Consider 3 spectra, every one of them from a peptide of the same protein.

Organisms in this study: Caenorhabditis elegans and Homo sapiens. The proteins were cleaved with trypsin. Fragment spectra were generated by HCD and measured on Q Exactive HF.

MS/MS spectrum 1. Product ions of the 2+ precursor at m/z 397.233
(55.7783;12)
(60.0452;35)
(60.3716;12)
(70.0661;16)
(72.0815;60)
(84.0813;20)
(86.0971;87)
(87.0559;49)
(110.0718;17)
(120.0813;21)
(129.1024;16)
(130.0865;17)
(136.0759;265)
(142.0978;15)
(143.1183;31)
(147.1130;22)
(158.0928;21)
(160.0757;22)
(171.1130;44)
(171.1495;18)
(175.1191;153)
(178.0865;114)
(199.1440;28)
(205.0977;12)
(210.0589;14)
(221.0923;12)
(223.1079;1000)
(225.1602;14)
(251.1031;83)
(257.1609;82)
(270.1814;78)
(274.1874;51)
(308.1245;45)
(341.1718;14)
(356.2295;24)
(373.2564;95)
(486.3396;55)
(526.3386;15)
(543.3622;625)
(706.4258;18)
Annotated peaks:
mz,ion
175.1191,y1+
274.1874,y2+
373.2564,y3+
486.3396,y4+
543.3622,y5+
706.4258,y6+
251.1031,b2+
308.1245,b3+
158.0928,y1-NH3+
257.1609,y2-NH3+
356.2295,y3-NH3+
526.3386,y5-NH3+
60.0452,a1+
223.1079,a2+
143.1183,int(GL-CO)
171.1130,int(GL)
171.1495,int(VV-CO)
199.1440,int(VV)
221.0923,int(YG)
270.1814,int(GLV)
72.0815,imm. V
86.0971,imm. L/I
136.0759,imm. Y
Top hit: SYGLVVR, probability 0.99

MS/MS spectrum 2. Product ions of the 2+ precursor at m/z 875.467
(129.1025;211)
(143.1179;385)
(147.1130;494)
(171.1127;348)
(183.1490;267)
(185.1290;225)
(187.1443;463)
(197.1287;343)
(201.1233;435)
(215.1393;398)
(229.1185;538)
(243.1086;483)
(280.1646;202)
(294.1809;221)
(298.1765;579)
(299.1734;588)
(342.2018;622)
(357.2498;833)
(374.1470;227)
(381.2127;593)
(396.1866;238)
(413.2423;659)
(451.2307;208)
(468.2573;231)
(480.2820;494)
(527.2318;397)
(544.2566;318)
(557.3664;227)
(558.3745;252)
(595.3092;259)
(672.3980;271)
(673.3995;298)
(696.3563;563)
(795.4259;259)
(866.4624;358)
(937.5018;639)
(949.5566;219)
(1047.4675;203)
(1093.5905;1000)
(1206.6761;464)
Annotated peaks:
mz,ion
147.1130,y1+
294.1809,y2+
381.2127,y3+
480.2820,y4+
595.3092,y5+
696.3563,y6+
795.4259,y7+
866.4624,y8+
937.5018,y9+
1093.5905,y11+
1206.6761,y12+
171.1127,b2+
299.1734,b3+
544.2566,b5+
129.1025,y1-H2O+
396.1866,b4-NH3+
527.2318,b5-NH3+
143.1179,a2+
201.1233,int(VT)
243.1086,int(QN)
374.1470,int(QNM)
Top hit: GLQNMLGVAAVTDVSFK, probability 0.99

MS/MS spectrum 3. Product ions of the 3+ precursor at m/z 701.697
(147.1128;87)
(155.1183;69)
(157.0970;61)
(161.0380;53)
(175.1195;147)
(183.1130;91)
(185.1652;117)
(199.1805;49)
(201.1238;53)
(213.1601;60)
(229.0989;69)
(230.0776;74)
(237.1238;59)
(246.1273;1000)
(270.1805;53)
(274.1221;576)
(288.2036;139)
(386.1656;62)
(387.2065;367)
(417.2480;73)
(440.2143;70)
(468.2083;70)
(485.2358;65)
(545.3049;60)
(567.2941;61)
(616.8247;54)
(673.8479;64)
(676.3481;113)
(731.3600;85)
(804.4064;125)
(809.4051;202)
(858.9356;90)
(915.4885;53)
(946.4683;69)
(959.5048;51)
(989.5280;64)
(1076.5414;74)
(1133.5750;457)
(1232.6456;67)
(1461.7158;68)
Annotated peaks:
mz,ion
175.1195,y1+
288.2036,y2+
417.2480,y3+
545.3049,y4+
676.3481,y5+
804.4064,y6+
989.5280,y7+
1133.5750,y9+
567.2941,y9++
1232.6456,y10+
616.8247,y10++
673.8479,y11++
1461.7158,y12+
731.3600,y12++
809.4051,y14++
858.9356,y15++
915.4885,y16++
274.1221,b2+
387.2065,b3+
246.1273,a2+
157.0970,int(VG)
185.1652,int(LV-CO)
213.1601,int(LV)
230.0776,int(DN)
270.1805,int(LVG)
386.1656,int(GVDN)
Top hit: C[Carbamidomethyl]LLVGVDNVGSK[Carbamidomethyl]QMQEIR, probability 0.90

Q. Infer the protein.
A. Large ribosomal subunit protein uL10 (rplp-0, Q93572, Caenorhabditis elegans).

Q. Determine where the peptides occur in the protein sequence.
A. CLLVGVDNVGSKQMQEIR (27-44), SYGLVVR (184-190), GLQNMLGVAAVTDVSFK (244-260).

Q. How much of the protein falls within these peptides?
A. Coverage = 42/312 residues = 13%.